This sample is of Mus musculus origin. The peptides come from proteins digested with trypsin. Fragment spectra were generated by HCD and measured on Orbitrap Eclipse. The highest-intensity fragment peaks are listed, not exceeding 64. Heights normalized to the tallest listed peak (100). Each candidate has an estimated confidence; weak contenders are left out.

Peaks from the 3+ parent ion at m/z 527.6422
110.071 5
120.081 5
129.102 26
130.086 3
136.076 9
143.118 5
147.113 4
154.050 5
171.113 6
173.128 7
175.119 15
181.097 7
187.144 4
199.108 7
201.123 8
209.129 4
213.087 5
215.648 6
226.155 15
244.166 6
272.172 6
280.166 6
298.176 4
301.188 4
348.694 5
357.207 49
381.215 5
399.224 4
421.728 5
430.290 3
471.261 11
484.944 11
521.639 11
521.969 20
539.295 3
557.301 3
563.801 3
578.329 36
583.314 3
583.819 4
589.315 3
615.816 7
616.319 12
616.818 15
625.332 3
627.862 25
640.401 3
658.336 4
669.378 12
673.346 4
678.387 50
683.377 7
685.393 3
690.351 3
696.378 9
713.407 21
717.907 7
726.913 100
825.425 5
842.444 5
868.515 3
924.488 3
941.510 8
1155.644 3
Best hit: KPTVTIVEPGEVRR
Assignment confidence: 0.99
Chemical formula: C69H121N21O21
Monoisotopic mass: 1579.9046 Da
Precursor mass error: +0.1 ppm
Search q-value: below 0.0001
Species: Mus musculus
Precursor neutral mass: 1579.905 Da
Peak annotations: 175.119 = y1+; 430.290 = y3+; 215.648 = y3++; 280.166 = y4++; 713.407 = y6+; 357.207 = y6++; 842.444 = y7+; 421.728 = y7++; 941.510 = y8+; 471.261 = y8++; 1155.644 = y10+; 578.329 = y10++; 627.862 = y11++; 678.387 = y12++; 726.913 = y13++; 484.944 = y13+++; 226.155 = b2+; 640.401 = b6+; 868.515 = b8+; 696.378 = y6-NH3+; 348.694 = y6-NH3++; 825.425 = y7-NH3+; 924.488 = y8-NH3+; 669.378 = y12-H2O++; 717.907 = y13-H2O++; 209.129 = b2-NH3+; 521.639 = precursor-H2O+++; 521.969 = precursor-NH3+++; 171.113 = int. PT-CO; 173.128 = int. TV-CO; 181.097 = int. PT-H2O; 199.108 = int. PT; 201.123 = int. TV; 298.176 = int. PTV; 399.224 = int. PTVT; 539.295 = int. PGEVR